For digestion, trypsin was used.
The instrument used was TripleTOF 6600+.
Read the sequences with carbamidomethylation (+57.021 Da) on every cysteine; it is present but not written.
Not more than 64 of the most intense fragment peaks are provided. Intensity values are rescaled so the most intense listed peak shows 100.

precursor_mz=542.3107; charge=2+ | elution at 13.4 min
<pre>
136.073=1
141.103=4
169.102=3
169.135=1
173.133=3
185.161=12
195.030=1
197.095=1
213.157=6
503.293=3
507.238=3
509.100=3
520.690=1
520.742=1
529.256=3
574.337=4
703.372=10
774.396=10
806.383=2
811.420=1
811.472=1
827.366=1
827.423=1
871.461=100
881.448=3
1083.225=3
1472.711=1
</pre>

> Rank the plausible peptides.
LVPAEANLTR [confident, 99%]

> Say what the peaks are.
y4 503.29; y5 +A 574.34; y6 +E 703.37; y7 +A 774.40; y8 +P 871.46; b2 +LV 213.16

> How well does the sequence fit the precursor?
The m/z should be 542.3115 in theory, so the error is -1.4 ppm.

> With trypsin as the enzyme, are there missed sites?
No missed sites.

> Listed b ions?
b2.

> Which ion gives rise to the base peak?
The peak at m/z 871.461 comes from y8, that is, the last 8 residues (PAEANLTR), charge 1+.